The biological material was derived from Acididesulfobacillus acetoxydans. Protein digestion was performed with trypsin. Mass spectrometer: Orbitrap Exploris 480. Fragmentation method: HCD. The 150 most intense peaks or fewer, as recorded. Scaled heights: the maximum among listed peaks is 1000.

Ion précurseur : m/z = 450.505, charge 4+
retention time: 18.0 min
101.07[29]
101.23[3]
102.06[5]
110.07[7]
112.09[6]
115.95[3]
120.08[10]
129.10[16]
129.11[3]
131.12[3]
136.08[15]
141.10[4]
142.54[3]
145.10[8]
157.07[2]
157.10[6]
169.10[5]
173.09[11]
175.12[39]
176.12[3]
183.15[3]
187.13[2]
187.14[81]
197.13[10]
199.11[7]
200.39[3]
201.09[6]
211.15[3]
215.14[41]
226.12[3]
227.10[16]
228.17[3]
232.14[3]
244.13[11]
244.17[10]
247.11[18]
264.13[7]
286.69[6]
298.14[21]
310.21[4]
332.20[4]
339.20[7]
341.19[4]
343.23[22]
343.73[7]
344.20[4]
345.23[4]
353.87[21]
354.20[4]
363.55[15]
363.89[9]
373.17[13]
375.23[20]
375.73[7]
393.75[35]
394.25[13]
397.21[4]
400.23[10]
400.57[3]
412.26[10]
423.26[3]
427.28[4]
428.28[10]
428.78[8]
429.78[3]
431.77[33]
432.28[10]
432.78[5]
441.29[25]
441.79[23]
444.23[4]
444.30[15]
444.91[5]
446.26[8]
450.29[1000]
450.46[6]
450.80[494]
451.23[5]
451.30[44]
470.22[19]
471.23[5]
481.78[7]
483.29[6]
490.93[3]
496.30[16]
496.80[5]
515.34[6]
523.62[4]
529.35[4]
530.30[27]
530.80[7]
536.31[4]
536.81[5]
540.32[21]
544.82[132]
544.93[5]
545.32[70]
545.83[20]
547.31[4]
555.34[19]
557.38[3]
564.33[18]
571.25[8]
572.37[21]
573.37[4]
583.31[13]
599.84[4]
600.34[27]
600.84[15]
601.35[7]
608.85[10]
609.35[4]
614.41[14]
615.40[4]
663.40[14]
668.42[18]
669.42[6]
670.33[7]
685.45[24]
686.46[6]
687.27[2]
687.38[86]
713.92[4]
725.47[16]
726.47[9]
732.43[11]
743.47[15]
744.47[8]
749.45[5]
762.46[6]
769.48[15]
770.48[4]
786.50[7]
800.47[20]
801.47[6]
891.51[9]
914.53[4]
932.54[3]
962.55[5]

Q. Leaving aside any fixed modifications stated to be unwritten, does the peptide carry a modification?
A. No modifications to list.

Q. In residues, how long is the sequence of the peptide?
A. It has 16 residues.

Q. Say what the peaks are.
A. 101.07 (immonium Q), 102.06 (immonium E), 110.07 (immonium H), 112.09 (immonium R-NH3), 129.11 (immonium R), 145.10 (a2), 173.09 (b2), 175.12 (y1), 226.12 (b3-H2O), 244.13 (b3), 298.14 (int. AEP), 339.20 (int. PLQ), 363.55 (y9+++), 363.89 (y9+++ iso1), 373.17 (b4), 375.23 (y6++), 375.73 (y6++ iso1), 423.26 (y7-NH3++), 427.28 (y3-NH3), 431.77 (y7++), 432.28 (y7++ iso1), 432.78 (y7++ iso2), 444.30 (y3), 446.26 (parent-NH3++++), 470.22 (b5), 471.23 (b5 iso1), 496.30 (y8++), 496.80 (y8++ iso1), 536.31 (y9-NH3++), 536.81 (y9-NH3++ iso1), 544.82 (y9++), 545.32 (y9++ iso1), 545.83 (y9++ iso2), 564.33 (y4-NH3), 583.31 (b6), 599.84 (y10-H2O++), 600.34 (y10-NH3++), 608.85 (y10++), 609.35 (y10++ iso1), 713.92 (y12++), 732.43 (y6-NH3), 749.45 (y6)

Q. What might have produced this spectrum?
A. TAAEPLQPELPAHLRR, 0.99
Apparently also in the isolation window: VGEGIVLGR, charge 2, m/z 450.27; its peaks: 157.10 (b2), 232.14 (y2), 345.23 (y3), 557.38 (y5), 614.41 (y6), 800.47 (y8)